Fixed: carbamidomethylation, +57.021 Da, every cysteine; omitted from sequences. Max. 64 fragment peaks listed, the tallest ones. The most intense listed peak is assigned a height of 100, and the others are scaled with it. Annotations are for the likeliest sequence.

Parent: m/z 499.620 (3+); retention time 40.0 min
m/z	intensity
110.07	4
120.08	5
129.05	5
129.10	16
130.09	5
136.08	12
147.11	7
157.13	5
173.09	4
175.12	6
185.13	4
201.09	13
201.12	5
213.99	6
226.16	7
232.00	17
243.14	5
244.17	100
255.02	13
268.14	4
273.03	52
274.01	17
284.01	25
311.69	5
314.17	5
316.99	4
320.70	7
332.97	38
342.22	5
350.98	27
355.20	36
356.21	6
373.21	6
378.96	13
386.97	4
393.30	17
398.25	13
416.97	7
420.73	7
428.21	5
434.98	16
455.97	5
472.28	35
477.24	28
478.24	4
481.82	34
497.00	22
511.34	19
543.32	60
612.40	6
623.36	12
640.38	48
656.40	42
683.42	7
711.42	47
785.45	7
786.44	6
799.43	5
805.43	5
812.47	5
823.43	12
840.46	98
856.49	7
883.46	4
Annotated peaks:
147.11  y1
244.17  y2
373.21  y3
472.28  y4
543.32  y5
656.40  y6
785.45  y7
856.49  y8
129.10  y1-18
130.09  y1-17
226.16  y2-18
355.20  y3-18
268.14  b2-18
623.36  b5-18
823.43  b7-18
314.17  internal-LEA
First choice: ERILEAELAVEPK, probability 99%
PTMs: none
Molecular formula: C66H113N17O22
Backbone bonds with an ion: 8 of 12
Neutral mass: 1495.838 Da
Stretches of unproven order: E1-E5

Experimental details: The specimen is from Homo sapiens. The peptide ions were fragmented by HCD.